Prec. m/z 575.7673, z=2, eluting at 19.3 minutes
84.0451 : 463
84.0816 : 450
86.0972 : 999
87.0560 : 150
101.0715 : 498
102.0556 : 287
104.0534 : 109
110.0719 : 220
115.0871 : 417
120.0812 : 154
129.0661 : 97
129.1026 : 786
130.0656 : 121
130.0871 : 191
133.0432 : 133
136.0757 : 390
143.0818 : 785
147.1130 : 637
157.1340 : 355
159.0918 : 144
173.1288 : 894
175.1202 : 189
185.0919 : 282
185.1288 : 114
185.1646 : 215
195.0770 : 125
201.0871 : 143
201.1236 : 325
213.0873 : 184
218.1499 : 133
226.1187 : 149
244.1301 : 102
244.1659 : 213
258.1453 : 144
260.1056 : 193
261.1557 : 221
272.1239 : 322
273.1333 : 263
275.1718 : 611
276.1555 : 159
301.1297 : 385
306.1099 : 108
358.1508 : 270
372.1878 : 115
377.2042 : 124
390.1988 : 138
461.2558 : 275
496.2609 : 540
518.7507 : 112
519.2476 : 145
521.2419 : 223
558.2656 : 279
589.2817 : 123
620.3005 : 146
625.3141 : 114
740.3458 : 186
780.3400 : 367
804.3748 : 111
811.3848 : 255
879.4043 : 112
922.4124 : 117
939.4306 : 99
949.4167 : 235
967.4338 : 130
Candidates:
1) AAEVC[+57.0215]VMENK, 0.99
Formula: C46H79N13O17S2 | Share of listed intensity explained: 35% | Bond coverage: 7 of 9 | Order not fixed by the main ion series: C5-V6
Matched peaks:
- y1, 147.1130
- y2, 261.1557
- y3, 390.1988
- y4, 521.2419
- y6, 780.3400
- y7, 879.4043
- b2, 143.0818
- b3, 272.1239
- y1-H2O, 129.1026
- y1-NH3, 130.0871
- y3-H2O, 372.1878
- a2, 115.0871
- a3, 244.1301
- imm. E-H2O, 84.0451
- imm. K-NH3, 84.0816
- imm. N, 87.0560
- imm. E, 102.0556
- imm. M, 104.0534
- imm. C(cam), 133.0432

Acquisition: Digestion was done with trypsin. Dissociation method: HCD.